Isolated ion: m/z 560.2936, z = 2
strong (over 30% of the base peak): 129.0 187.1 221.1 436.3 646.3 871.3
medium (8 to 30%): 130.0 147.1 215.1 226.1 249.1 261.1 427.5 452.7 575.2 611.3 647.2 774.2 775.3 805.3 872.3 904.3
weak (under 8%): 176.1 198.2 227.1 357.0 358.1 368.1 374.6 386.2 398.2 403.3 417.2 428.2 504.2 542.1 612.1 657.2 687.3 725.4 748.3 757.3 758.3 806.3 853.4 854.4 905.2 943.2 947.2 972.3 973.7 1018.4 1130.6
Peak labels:
y1	147.1
y2	261.1
y4	417.2
y5	504.2
y6	575.2
y7	646.3
y8	774.2
y9	871.3
y9^2	436.3
y10	1018.4
b2	249.1
y1-H2O	129.0
y8-NH3	757.3
y9-H2O	853.4
y9-NH3	854.4
a2	221.1
y7 iso1	647.2
y9 iso1	872.3
What it could be: {"TFPQAASGVNK": "secure"}
Modified residues: none
Elemental formula: C49H78N14O16
Explained intensity: 59%
Backbone bonds with an ion: 9 of 10
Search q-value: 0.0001
Measured neutral mass: 1118.573 Da
Order not fixed by the main ion series: G8-V9

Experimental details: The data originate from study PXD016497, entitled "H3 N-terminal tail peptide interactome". This sample is of Xenopus laevis origin. Experimental condition: material: egg extract; extract: biotinylated H3.3 N-terminal tail peptide pull-down, streptavidin beads. Digestion protease: trypsin. The measurements used Orbitrap Fusion as the mass spectrometer and HCD for fragmentation. The fragment scans are low resolution (about ±0.5 m/z).